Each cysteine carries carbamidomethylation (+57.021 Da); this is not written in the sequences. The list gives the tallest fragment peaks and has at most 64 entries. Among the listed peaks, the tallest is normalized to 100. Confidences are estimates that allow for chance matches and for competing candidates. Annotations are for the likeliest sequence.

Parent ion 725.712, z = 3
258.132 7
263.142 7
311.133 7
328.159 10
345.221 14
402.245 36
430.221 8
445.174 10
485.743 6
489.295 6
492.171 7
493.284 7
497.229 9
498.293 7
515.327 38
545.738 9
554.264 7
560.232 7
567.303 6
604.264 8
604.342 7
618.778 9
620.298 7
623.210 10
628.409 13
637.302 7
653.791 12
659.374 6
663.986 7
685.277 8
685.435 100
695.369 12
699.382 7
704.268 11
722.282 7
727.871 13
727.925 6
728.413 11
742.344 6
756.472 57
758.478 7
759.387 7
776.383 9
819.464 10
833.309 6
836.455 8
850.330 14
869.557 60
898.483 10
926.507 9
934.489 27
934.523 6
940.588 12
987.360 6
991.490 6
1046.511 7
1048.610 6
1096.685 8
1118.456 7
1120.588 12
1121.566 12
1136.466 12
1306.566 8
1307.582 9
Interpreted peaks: {"y3+": 345.221, "y4+": 402.245, "int FNDD": 492.171, "y5+": 515.327, "b5+": 623.210, "y6+": 628.409, "y7+": 685.435, "b6-H2O+": 704.268, "b6+": 722.282, "y8+": 756.472, "b7-NH3+": 833.309, "b7+": 850.330, "y9+": 869.557, "y10+": 940.588, "y12+": 1096.685, "b11-H2O+": 1118.456, "b11+": 1136.466, "b13+": 1306.566}
ID: MFNDDVQGTAGVAIAGLLGAVR
Match probability: 99%
Mods: none | Intensity explained: 52% | Cleavages seen: 13 of 21 | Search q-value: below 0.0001 | Protein match: NAD-dependent malic enzyme 1, mitochondrial (NAD-ME1, Q9SIU0) | Residues: 305-326

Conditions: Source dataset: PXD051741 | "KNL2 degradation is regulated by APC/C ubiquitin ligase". Organism: Arabidopsis thaliana. Sample conditions: extract: IgG bead affinity purification, in-gel tryptic digest. Proteins were cut into peptides with trypsin. The instrument in this experiment was maXis.